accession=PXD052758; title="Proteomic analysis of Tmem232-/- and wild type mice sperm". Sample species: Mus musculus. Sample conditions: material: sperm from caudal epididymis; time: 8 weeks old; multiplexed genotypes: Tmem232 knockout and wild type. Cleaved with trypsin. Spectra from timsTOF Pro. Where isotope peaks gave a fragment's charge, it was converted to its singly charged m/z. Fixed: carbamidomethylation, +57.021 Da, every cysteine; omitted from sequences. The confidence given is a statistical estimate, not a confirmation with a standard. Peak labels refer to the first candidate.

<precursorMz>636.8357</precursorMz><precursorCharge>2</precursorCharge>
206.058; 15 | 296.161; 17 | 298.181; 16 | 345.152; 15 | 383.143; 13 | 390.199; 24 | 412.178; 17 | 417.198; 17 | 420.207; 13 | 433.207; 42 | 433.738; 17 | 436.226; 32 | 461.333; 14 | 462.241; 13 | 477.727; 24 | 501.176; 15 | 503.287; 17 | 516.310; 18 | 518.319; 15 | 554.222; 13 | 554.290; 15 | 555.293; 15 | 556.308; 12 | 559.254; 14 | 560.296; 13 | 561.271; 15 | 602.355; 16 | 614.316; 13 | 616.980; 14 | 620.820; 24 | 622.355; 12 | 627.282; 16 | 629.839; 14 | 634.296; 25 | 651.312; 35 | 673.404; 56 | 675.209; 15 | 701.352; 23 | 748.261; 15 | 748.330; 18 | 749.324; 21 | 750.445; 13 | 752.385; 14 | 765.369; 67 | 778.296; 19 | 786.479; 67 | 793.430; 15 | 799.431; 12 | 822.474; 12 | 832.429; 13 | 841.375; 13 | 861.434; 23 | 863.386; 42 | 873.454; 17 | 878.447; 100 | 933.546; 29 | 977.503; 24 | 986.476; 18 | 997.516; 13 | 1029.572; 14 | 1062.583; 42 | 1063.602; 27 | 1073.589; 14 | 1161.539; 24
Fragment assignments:
436.226	y3
651.312	y5
765.369	y6
878.447	y7
977.503	y8
296.161	b3
622.355	b6
634.296	y5-NH3
748.330	y6-NH3
861.434	y7-NH3
Call: (pyro)-QLAVLNSQFNR (confidence 0.99)
Elemental formula: C56H89N17O17 | Calculated mass: 1271.6622 Da | Matched intensity: 25% | Bonds covered: 5 of 10 | Species: Mus musculus | Precursor neutral mass: 1271.657 Da | Order not shown by the fragments: Q1-A3, S7-Q8, F9-R11